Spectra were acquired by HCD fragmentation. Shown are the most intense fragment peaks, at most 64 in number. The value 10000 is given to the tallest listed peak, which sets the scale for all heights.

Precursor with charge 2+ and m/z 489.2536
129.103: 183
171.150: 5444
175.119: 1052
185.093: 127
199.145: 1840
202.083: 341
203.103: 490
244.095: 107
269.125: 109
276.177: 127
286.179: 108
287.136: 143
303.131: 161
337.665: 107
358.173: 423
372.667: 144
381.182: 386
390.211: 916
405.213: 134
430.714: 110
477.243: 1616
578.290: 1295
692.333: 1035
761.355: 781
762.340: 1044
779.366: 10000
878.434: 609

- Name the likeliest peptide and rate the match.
  VVSNTSGSAR
Certainty: almost certain, 99%

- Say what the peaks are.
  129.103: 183 unknown
171.150: 5444 a2
175.119: 1052 y1
185.093: 127 unknown
199.145: 1840 b2
202.083: 341 int(SN)
203.103: 490 unknown
244.095: 107 unknown
269.125: 109 unknown
276.177: 127 unknown
286.179: 108 b3
287.136: 143 unknown
303.131: 161 int(SNT)
337.665: 107 y7-H2O^2
358.173: 423 unknown
372.667: 144 unknown
381.182: 386 y8-H2O^2
390.211: 916 y4
405.213: 134 unknown
430.714: 110 y9-H2O^2
477.243: 1616 y5
578.290: 1295 y6
692.333: 1035 y7
761.355: 781 y8-H2O
762.340: 1044 y8-NH3
779.366: 10000 y8
878.434: 609 y9

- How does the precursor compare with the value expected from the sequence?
  Theory gives m/z 489.2542; the error is then -1.1 ppm.

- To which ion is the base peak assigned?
  The peak at m/z 779.366 is the ion y8, which here means the last 8 residues (SNTSGSAR), charge 1+.

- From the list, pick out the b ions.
  b2 and b3.